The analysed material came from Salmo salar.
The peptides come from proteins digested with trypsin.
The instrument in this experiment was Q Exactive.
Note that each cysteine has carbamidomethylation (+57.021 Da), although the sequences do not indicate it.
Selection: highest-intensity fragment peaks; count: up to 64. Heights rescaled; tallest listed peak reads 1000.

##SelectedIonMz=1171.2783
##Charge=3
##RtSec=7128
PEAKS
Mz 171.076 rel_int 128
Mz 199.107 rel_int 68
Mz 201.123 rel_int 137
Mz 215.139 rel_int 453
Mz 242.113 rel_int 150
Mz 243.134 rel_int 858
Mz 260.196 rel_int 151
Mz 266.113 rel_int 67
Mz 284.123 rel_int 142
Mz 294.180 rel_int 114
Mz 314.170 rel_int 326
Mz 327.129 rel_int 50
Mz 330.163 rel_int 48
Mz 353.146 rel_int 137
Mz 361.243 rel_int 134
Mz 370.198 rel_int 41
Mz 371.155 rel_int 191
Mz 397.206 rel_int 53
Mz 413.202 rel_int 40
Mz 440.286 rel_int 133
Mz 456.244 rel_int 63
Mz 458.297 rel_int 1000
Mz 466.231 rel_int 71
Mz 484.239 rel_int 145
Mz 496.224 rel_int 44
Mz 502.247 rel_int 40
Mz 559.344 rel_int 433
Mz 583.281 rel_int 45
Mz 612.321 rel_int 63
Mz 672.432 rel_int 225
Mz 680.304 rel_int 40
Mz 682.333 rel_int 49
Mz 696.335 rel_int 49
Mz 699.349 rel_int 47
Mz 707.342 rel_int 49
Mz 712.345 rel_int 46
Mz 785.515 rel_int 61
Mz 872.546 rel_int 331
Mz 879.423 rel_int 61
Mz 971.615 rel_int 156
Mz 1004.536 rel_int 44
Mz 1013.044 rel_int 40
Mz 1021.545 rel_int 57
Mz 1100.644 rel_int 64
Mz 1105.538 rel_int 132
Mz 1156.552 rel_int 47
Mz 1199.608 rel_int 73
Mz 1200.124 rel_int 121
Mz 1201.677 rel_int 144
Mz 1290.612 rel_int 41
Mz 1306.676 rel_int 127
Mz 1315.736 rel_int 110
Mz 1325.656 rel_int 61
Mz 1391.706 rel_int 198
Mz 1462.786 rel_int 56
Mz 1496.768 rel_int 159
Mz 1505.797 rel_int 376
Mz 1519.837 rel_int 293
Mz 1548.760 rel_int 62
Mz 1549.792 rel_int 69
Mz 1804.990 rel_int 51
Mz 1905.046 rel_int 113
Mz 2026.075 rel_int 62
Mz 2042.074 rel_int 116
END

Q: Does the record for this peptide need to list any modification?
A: Yes. To report: deamidation on N12.

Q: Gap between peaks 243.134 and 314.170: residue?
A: Gap 71.036: alanine (A), residue mass 71.037.

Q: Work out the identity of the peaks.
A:
- y2 +LK, 260.20
- y3 +T, 361.24
- y4 +P, 458.30
- y5 +T, 559.34
- y6 +L, 672.43
- y7 +I, 785.52
- y8 +S, 872.55
- y9 +V, 971.62
- y10 +E, 1100.64
- y12 +NT, 1315.74
- y13 +F, 1462.79
- y14 +G, 1519.84
- y18, 1905.05
- y19 +H, 2042.07
- y19^2, 1021.55
- y22^2 +N[Deamidated]LE, 1200.12
- y24^2 +NV, 1306.68
- y28^2, 1505.80
- b2 +IE, 243.13
- b3 +A, 314.17
- b5 +TS, 502.25
- y4-H2O, 440.29
- y19-NH3^2, 1013.04
- y28-H2O^2, 1496.77
- b4-H2O, 397.21
- b5-H2O, 484.24
- b7-H2O, 712.35
- a2, 215.14
- int TP, 199.11
- int SI, 201.12
- int TEV, 330.16

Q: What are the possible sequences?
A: IEATSPMGLNVN[Deamidated]LEHTGQVGFNTEVSILTPTLK
Posterior probability: 85%
Other contenders: IEATSPMGLN[Deamidated]VNLEHTGQVGFNTEVSILTPTLK - 5%

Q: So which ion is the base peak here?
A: m/z 458.297 is labelled y4, which refers to the last 4 residues (PTLK), charge 1+.

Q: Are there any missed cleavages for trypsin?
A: None present.

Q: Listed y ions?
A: y2, y3, y4, y5, y6, y7, y8, y9, y10, y12, y13, y14, y18, y19, y22, y24 and y28.